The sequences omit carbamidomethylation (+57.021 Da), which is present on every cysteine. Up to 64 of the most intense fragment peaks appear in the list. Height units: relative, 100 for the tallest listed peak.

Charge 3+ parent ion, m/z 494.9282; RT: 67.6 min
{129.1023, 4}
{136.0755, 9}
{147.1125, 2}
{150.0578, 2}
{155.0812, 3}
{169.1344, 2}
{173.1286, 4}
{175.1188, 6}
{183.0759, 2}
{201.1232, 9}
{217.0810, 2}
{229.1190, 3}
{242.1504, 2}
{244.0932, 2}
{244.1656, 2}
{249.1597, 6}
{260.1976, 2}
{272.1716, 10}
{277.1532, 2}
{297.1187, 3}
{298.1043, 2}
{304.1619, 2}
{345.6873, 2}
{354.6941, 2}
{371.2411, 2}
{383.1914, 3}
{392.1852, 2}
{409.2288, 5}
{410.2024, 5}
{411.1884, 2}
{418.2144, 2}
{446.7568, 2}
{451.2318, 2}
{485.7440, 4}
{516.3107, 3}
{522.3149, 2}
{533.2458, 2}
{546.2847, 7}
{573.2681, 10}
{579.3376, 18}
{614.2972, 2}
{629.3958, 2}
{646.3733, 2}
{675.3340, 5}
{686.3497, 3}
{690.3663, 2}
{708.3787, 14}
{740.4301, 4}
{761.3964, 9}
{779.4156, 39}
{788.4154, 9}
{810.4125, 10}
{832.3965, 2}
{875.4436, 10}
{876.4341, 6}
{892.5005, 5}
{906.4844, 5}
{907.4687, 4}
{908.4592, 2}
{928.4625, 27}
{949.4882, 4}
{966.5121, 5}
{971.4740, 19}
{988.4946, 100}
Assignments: immonium Y 136.08, y(1)+ 175.12, b(2)-NH3+ 183.08, y(2)+ 272.17, b(3)-H2O+ 297.12, b(3)-NH3+ 298.10, y(6)-H2O++ 345.69, y(6)++ 354.69, y(3)+ 409.23, b(4)-H2O+ 410.20, b(4)-NH3+ 411.19, y(8)++ 446.76, y(4)+ 522.31, b(5)-H2O+ 573.27, y(5)+ 579.34, b(6)-H2O+ 686.35, y(6)-H2O+ 690.37, y(6)+ 708.38, y(7)+ 779.42, y(8)+ 892.50
Ranking:
1. QADLYIAEGLHPR (0.99)
Modified residues: none
Elemental formula: C66H103N19O20
Precursor mass error: +0.1 ppm
Explained intensity: 32%
Bond coverage: 8 of 12
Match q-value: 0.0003
Source protein: T-complex protein 1 subunit zeta (g.21660, A0A1B6G1D0)
Residues: 105-117
Neutral mass: 1481.763 Da

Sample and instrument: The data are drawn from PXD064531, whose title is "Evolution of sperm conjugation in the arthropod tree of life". Sample details: organism: Cuerna striata; material: spermatostyles (pooled from several males); extract: SDS-PAGE gel slice, in-gel tryptic digest; fraction: gel slice 3. Proteins were proteolysed with trypsin. The experiment used Orbitrap Fusion Lumos as its mass spectrometer.